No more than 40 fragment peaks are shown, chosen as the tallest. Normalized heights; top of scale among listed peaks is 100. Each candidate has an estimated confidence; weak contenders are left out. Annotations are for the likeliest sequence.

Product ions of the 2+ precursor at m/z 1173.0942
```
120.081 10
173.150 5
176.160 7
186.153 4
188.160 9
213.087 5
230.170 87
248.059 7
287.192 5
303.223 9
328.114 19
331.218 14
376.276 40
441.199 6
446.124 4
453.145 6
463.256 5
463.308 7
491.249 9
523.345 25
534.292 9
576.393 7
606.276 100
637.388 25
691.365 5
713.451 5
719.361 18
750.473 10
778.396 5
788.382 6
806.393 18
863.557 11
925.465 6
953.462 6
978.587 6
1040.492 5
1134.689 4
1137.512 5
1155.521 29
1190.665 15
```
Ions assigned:
* 376.276 = y1 +K[+229.1629]
* 523.345 = y2 +F
* 637.388 = y3 +N
* 750.473 = y4 +L
* 863.557 = y5 +L
* 978.587 = y6 +D
* 1190.665 = y8 +PD
* 331.218 = b1 +[+229.1629]-T
* 491.249 = b2 +C[+57.0215]
* 606.276 = b3 +D
* 719.361 = b4 +I
* 806.393 = b5 +S
* 953.462 = b6 +F
* 1040.492 = b7 +S
* 1155.521 = b8 +D
* 788.382 = b5-H2O
* 1137.512 = b8-H2O
* 303.223 = a1
* 463.256 = a2
* 691.365 = a4
* 778.396 = a5
* 925.465 = a6
* 213.087 = internal DP
* 328.114 = internal DPD
* 441.199 = internal PDDL
* 120.081 = imm F
* 230.170 = intact tag
First choice: [+229.1629]-TC[+57.0215]DISFSDPDDLLNFK[+229.1629], probability 0.99
Modifications: a TMT 6/10/11-plex tag on the N-terminus, carbamidomethylation on C2 and a TMT 6/10/11-plex tag on K16 | Calculated mass: 2344.1663 Da | Matched intensity: 86% | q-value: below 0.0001 | Protein: NEDD8-conjugating enzyme Ubc12 (Ube2m, P61082) | Position in protein: 46-61 | Organism: Mus musculus | Observed mass: 2344.174 Da

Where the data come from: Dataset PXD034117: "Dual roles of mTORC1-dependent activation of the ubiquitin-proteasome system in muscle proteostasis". Source species: Mus musculus. Proteolytic enzyme: trypsin. The instrument used was Q Exactive HF.